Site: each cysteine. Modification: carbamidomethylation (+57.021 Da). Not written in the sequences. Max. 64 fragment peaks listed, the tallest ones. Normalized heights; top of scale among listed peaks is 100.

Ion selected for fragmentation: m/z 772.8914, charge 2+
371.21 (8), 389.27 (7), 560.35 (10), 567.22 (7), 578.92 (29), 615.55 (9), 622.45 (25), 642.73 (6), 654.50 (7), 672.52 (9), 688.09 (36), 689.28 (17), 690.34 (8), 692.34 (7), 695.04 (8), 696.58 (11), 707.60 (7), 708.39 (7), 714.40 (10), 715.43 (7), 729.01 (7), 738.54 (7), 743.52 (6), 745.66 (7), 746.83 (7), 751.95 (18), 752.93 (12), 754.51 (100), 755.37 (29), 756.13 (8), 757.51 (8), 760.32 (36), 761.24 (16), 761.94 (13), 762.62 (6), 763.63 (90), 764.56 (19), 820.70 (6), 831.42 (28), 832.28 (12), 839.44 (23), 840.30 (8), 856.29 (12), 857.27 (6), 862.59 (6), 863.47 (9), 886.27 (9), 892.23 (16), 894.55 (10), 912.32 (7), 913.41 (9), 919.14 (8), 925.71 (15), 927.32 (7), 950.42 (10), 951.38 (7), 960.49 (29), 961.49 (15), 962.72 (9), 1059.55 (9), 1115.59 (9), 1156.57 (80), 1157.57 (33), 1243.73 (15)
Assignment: LGMSPVEAAENAISR
Confidence: 0.99
Competing matches: -
Mods: none
Monoisotopic mass: 1543.7664 Da
Error: +1.2 ppm
Bonds covered: 9 of 14
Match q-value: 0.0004
Source protein: beta-aspartyl-peptidase (KP509_02G071500, A0A8T2VA53)
Observed mass: 1543.768 Da
Residues whose order the peaks leave open: L1-G2, N11-R15
Marked peaks: b4-H2O+ (371.21); b4+ (389.27); y5+ (560.35); b6-H2O+ (567.22); y11++ (578.92); y12++ (622.45); y13++ (688.09); b7+ (714.40); y7+ (760.32); y7+ isotope (761.24); precursor-H2O++ (763.63); y8+ (831.42); y8+ isotope (832.28); b9+ (856.29); b9+ isotope (857.27); y9+ (960.49); y9+ isotope (961.49); y10+ (1059.55); y11+ (1156.57); y11+ isotope (1157.57); y12+ (1243.73)

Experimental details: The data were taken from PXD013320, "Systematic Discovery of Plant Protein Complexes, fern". Taxonomy: Ceratopteris richardii. Native protein complexes of fern (Ceratopteris richardii) frond extract were separated by size exclusion chromatography to profile co-fractionating proteins. Runs are consecutive fractions of a single separation, with no treatment comparison. Enzyme used for proteolysis: trypsin. Acquisition instrument: Orbitrap Fusion. Fragment m/z values are accurate only to about 0.5.